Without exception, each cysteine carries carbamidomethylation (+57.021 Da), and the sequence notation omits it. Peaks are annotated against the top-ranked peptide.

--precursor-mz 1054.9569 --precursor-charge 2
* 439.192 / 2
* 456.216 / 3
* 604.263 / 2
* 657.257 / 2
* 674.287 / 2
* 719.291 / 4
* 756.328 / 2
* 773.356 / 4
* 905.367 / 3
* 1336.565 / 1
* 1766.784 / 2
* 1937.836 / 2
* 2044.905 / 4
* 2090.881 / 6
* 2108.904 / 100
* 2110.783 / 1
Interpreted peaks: 604.263 y5 | 719.291 y6 +D | 905.367 y7 +W | 1336.565 y12 | 1766.784 y15 +IW(diox)V | 1937.836 y17 +GN | 456.216 b5 | 674.287 b6 +W(diox) | 773.356 b7 +V | 439.192 b5-NH3 | 657.257 b6-NH3 | 756.328 b7-NH3 | 2108.904 parent
Peptide: GNGNIW(diox)VGGM(ox)GIWDDQDAR 40%

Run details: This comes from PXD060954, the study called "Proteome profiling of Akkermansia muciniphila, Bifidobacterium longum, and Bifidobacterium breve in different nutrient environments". The sample material stems from Akkermansia muciniphila ATCC BAA-835. Sample details: strain: ATCC BAA-835; treatment: monoculture; medium: BHI base medium; material: cell pellet; time: 24 h. Protein cleavage by trypsin. MS instrument: timsTOF Pro.